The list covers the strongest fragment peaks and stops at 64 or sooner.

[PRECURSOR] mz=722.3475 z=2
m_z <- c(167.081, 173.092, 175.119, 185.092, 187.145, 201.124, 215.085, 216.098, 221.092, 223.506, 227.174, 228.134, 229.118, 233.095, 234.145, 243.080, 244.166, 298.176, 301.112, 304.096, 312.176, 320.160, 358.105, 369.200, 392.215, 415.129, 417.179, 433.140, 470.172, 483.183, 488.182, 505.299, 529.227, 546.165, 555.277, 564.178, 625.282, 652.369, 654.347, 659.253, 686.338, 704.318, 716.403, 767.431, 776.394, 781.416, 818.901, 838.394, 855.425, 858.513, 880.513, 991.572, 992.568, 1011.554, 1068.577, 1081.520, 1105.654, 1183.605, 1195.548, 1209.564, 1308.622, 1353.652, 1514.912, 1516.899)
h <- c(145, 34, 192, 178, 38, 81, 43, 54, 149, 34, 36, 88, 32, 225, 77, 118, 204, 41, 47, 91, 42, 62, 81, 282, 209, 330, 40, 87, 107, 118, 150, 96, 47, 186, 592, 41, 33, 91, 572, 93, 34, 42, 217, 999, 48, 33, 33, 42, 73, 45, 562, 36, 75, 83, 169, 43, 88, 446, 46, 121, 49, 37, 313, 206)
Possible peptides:
  EMDGMIIVWGHR, probability 0.99
Mods: none
Bonds covered: 10 of 11
Protein match: Uncharacterized protein (NVIE_010650, A0A060HNZ6)
Taxon: Nitrososphaera viennensis
Measured neutral mass: 1442.680 Da
Order not fixed by the main ion series: E1-M2
Labelled peaks: 175.119 y1; 227.174 internal II; 233.095 a2; 243.080 b2-H2O; 304.096 internal MDG; 312.176 y2; 358.105 b3-H2O; 369.200 y3; 415.129 b4-H2O; 417.179 internal DGMI; 433.140 b4; 546.165 b5-H2O; 555.277 y4; 564.178 b5; 654.347 y5; 659.253 b6-H2O; 767.431 y6; 880.513 y7; 1011.554 y8; 1068.577 y9; 1183.605 y10

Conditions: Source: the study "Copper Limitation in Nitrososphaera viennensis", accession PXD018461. The sample was taken from Nitrososphaera viennensis EN76. Sample details: strain: EN76; material: cells; treatment: copper limitation (TETA chelator); time: 13 days; extract: TRIzol protein extract. Protein cleavage by trypsin. Acquired on Q Exactive Plus. Note that fragments of known charge are reported as if singly charged.